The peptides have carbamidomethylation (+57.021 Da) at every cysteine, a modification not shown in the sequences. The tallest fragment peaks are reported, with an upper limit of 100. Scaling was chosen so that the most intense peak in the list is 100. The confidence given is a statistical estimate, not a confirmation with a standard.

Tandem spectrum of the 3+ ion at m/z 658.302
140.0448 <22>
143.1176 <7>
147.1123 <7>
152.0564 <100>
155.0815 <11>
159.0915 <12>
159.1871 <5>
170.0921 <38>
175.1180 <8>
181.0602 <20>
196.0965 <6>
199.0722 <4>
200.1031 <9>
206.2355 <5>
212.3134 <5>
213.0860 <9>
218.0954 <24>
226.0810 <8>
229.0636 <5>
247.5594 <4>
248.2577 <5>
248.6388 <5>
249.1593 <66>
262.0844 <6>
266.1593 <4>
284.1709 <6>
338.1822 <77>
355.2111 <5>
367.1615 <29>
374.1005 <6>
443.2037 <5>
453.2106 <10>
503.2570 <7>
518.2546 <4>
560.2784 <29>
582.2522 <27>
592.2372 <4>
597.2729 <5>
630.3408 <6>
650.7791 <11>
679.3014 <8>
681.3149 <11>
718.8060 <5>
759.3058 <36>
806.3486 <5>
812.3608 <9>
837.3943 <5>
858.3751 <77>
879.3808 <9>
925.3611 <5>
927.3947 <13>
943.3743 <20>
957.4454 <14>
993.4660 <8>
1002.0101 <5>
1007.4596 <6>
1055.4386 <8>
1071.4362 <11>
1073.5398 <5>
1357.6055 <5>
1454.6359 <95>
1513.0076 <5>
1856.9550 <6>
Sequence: YLQNPGPDMVVCDEAHK
Confidence in the match: firm, 99%
Formula: C84H129N23O28S2; Theoretical neutral mass: 1971.8819 Da; Bond coverage: 9 of 16; Source protein: Transcriptional regulator ATRX homolog (xnp-1, Q9U7E0); Position in protein: 624-640; Neutral mass: 1971.884 Da
Explained peaks: 1454.6359 [y13], 338.1822 [y3-NH3], 858.3751 [y7], 249.1593 [a2], 759.3058 [y6], 367.1615 [int PGPD], 582.2522 [y5-NH3], 957.4454 [y8], 155.0815 [int PG], 650.7791 [y11 2+], 213.0860 [int PD], 679.3014 [y12 2+], 147.1123 [y1], 284.1709 [y2], 355.2111 [y3], 597.2729 [int PGPDMV], 266.1593 [y2-H2O]

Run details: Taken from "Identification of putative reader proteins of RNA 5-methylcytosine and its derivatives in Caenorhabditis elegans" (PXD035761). This sample is of Caenorhabditis elegans origin. Recorded for this sample: material: whole worm lysate, RNA bait pulldown; time: gravid adult; medium: NGM plates with E. coli HB101. Peptides were generated by digestion with trypsin. Instrument of acquisition: Q Exactive. Fragment m/z values are singly charged equivalents where a charge could be assigned, and as recorded otherwise.